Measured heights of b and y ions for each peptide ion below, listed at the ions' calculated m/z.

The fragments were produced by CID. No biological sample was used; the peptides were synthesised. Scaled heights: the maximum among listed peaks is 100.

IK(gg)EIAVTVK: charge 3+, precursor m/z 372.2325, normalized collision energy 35
147.11 | 7.0 "y1"
174.12 | 3.0 "y3++"
178.62 | 2.0 "b2++"
223.65 | 30.0 "y4++"
243.14 | 7.0 "b3++"
246.18 | 6.0 "y2"
259.17 | 17.0 "y5++"
299.68 | 20.0 "b4++"
315.71 | 15.0 "y6++"
335.20 | 58.0 "b5++"
347.23 | 79.0 "y3"
356.23 | 8.0 "b2"
380.23 | 1.0 "y7++"
384.73 | 22.0 "b6++"
435.26 | 7.0 "b7++"
446.30 | 100.0 "y4"
485.27 | 10.0 "b3"
501.30 | 20.0 "y8++"
517.33 | 43.0 "y5"
598.36 | 21.0 "b4"
630.42 | 3.0 "y6"
669.39 | 29.0 "b5"
759.46 | 1.0 "y7"
768.46 | 2.0 "b6"

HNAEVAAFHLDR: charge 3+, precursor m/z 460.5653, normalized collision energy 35
175.12 | 19.0 "y1"
252.11 | 20.0 "b2"
270.65 | 48.0 "y4++"
276.13 | 2.0 "b5++"
290.15 | 13.0 "y2"
311.65 | 8.0 "b6++"
323.15 | 3.0 "b3"
344.18 | 32.0 "y5++"
347.17 | 6.0 "b7++"
379.70 | 19.0 "y6++"
403.23 | 60.0 "y3"
415.22 | 19.0 "y7++"
452.19 | 20.0 "b4"
464.75 | 6.0 "y8++"
489.23 | 16.0 "b9++"
529.27 | 15.0 "y9++"
540.29 | 74.0 "y4"
545.78 | 7.0 "b10++"
551.26 | 24.0 "b5"
564.79 | 51.0 "y10++"
603.29 | 29.0 "b11++"
622.29 | 100.0 "b6"
687.36 | 39.0 "y5"
693.33 | 43.0 "b7"
758.39 | 25.0 "y6"
829.43 | 19.0 "y7"
840.40 | 25.0 "b8"
928.50 | 7.0 "y8"
1057.54 | 2.0 "y9"

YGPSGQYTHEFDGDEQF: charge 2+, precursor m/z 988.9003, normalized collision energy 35
294.14 | 1.0 "y2"
405.18 | 2.0 "b4"
423.19 | 2.0 "y3"
590.26 | 3.0 "b6"
595.24 | 4.0 "y5"
634.27 | 1.0 "b11++"
691.79 | 1.0 "b12++"
710.26 | 5.0 "y6"
753.32 | 3.0 "b7"
777.81 | 11.0 "b14++"
830.33 | 1.0 "y14++"
842.33 | 21.0 "b15++"
854.37 | 3.0 "b8"
857.33 | 7.0 "y7"
878.86 | 35.0 "y15++"
906.36 | 100.0 "b16++"
907.37 | 28.0 "y16++"
1120.47 | 10.0 "b10"
1123.43 | 9.0 "y9"
1224.48 | 7.0 "y10"
1267.54 | 17.0 "b11"
1382.56 | 20.0 "b12"
1387.54 | 6.0 "y11"
1439.59 | 3.0 "b13"
1515.60 | 1.0 "y12"
1554.61 | 13.0 "b14"
1572.62 | 2.0 "y13"
1683.66 | 15.0 "b15"

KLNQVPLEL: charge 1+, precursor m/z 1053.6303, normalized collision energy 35
356.23 | 4.0 "b3"
471.28 | 19.0 "y4"
484.29 | 3.0 "b4"
570.35 | 4.0 "y5"
583.36 | 100.0 "b5"
680.41 | 5.0 "b6"
698.41 | 2.0 "y6"
793.49 | 16.0 "b7"
812.45 | 2.0 "y7"
922.54 | 70.0 "b8"
925.54 | 1.0 "y8"

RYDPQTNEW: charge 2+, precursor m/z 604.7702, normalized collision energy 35
205.10 | 28.0 "y1"
320.17 | 6.0 "b2"
334.14 | 13.0 "y2"
381.18 | 1.0 "b6++"
435.20 | 62.0 "b3"
438.20 | 2.0 "b7++"
448.18 | 19.0 "y3"
502.73 | 62.0 "b8++"
532.25 | 11.0 "b4"
549.23 | 36.0 "y4"
660.31 | 56.0 "b5"
677.29 | 2.0 "y5"
761.36 | 36.0 "b6"
774.34 | 39.0 "y6"
875.40 | 44.0 "b7"
889.37 | 6.0 "y7"
1004.44 | 100.0 "b8"

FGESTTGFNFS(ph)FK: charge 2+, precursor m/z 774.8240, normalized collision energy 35
334.14 | 4.0 "b3"
421.17 | 2.0 "b4"
435.18 | 2.0 "y6++"
461.18 | 6.0 "y3"
514.22 | 2.0 "y8++"
522.22 | 3.0 "b5"
564.74 | 1.0 "y9++"
608.25 | 4.0 "y4"
623.27 | 4.0 "b6"
680.29 | 100.0 "b7"
701.29 | 2.0 "y12++"
722.29 | 8.0 "y5"
827.36 | 2.0 "b8"
869.36 | 3.0 "y6"
926.38 | 9.0 "y7"
941.40 | 2.0 "b9"
1027.43 | 8.0 "y8"
1088.47 | 2.0 "b10"
1128.48 | 3.0 "y9"
1215.51 | 4.0 "y10"
1401.57 | 1.0 "y12"

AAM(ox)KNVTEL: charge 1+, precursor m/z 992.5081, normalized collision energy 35
290.12 | 2.0 "b3"
362.19 | 1.0 "y3"
418.21 | 9.0 "b4"
532.25 | 15.0 "b5"
631.32 | 63.0 "b6"
703.40 | 18.0 "y6"
732.37 | 34.0 "b7"
850.43 | 14.0 "y7"
861.41 | 100.0 "b8"

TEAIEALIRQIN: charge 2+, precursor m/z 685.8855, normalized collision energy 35
231.10 | 3.0 "b2"
246.14 | 3.0 "y2"
302.13 | 4.0 "b3"
374.20 | 4.0 "y3"
378.74 | 5.0 "y6++"
414.26 | 1.0 "y7++"
415.22 | 4.0 "b4"
478.78 | 1.0 "y8++"
499.29 | 15.0 "b9++"
530.30 | 34.0 "y4"
535.32 | 5.0 "y9++"
544.26 | 6.0 "b5"
563.32 | 100.0 "b10++"
615.30 | 9.0 "b6"
619.86 | 56.0 "b11++"
635.36 | 2.0 "y11++"
643.39 | 37.0 "y5"
728.38 | 18.0 "b7"
756.47 | 12.0 "y6"
827.51 | 8.0 "y7"
841.47 | 17.0 "b8"
956.55 | 7.0 "y8"
997.57 | 24.0 "b9"
1069.64 | 2.0 "y9"
1125.63 | 25.0 "b10"
1140.67 | 2.0 "y10"
1238.71 | 6.0 "b11"

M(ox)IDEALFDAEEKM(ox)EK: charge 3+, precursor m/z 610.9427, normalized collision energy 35
261.13 | 3.0 "b2"
376.15 | 2.0 "b3"
440.71 | 6.0 "y7++"
498.22 | 3.0 "y8++"
551.29 | 1.0 "y4"
571.76 | 8.0 "y9++"
576.23 | 1.0 "b5"
628.30 | 7.0 "y10++"
663.82 | 6.0 "y11++"
689.32 | 1.0 "b6"
728.34 | 13.0 "y12++"
785.85 | 100.0 "y13++"
842.39 | 10.0 "y14++"

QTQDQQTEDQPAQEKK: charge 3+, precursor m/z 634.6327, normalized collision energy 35
275.21 | 11.1 "y2"
350.70 | 47.2 "y6++"
404.25 | 8.3 "y3"
414.73 | 22.2 "y7++"
472.25 | 22.2 "y8++"
532.31 | 8.3 "y4"
536.77 | 25.0 "y9++"
587.29 | 61.1 "y10++"
601.26 | 5.6 "b5"
603.35 | 13.9 "y5"
651.32 | 47.2 "y11++"
700.40 | 33.3 "y6"
715.35 | 50.0 "y12++"
772.86 | 100.0 "y13++"
828.46 | 22.2 "y7"
836.89 | 38.9 "y14++"
878.39 | 8.3 "b15++"
887.42 | 5.6 "y15++"
943.48 | 8.3 "y8"
1074.43 | 2.8 "b9"

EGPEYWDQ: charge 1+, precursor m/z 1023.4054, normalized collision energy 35
413.17 | 3.6 "b4"
448.18 | 30.1 "y3"
576.23 | 26.5 "b5"
611.25 | 24.1 "y4"
762.31 | 84.3 "b6"
837.34 | 51.8 "y6"
877.34 | 100.0 "b7"
894.36 | 10.8 "y7"

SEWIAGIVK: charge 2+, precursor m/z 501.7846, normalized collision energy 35
147.11 | 1.0 "y1"
217.08 | 37.0 "b2"
246.18 | 4.0 "y2"
300.71 | 2.0 "y6++"
359.27 | 2.0 "y3"
393.75 | 30.0 "y7++"
403.16 | 23.0 "b3"
416.29 | 18.0 "y4"
458.27 | 2.0 "y8++"
487.32 | 30.0 "y5"
516.25 | 8.0 "b4"
587.28 | 7.0 "b5"
600.41 | 34.0 "y6"
644.30 | 1.0 "b6"
757.39 | 4.0 "b7"
786.49 | 100.0 "y7"
856.46 | 5.0 "b8"

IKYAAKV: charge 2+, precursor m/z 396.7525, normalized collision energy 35
118.09 | 1.0 "y1"
242.19 | 28.0 "b2"
246.18 | 4.0 "y2"
317.22 | 6.0 "y3"
338.21 | 12.0 "b6++"
340.21 | 26.0 "y6++"
388.26 | 22.0 "y4"
405.25 | 6.0 "b3"
476.29 | 2.0 "b4"
547.32 | 8.0 "b5"
551.32 | 100.0 "y5"
675.42 | 11.0 "b6"
679.41 | 9.0 "y6"

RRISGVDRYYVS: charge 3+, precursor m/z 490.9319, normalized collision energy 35
157.11 | 4.2 "b2++"
205.12 | 6.2 "y2"
257.17 | 4.2 "b4++"
285.68 | 6.2 "b5++"
313.21 | 4.2 "b2"
335.21 | 6.2 "b6++"
344.18 | 10.4 "y5++"
368.18 | 16.7 "y3"
392.72 | 100.0 "b7++"
401.69 | 2.1 "y6++"
426.29 | 2.1 "b3"
470.78 | 33.3 "b8++"
479.74 | 27.1 "y8++"
513.33 | 2.1 "b4"
523.25 | 8.3 "y9++"
531.24 | 4.2 "y4"
570.35 | 4.2 "b5"
633.84 | 20.8 "b10++"
669.42 | 8.3 "b6"
683.37 | 16.7 "b11++"
687.35 | 31.2 "y5"
784.44 | 2.1 "b7"
802.37 | 4.2 "y6"
958.46 | 2.1 "y8"
1158.58 | 2.1 "y10"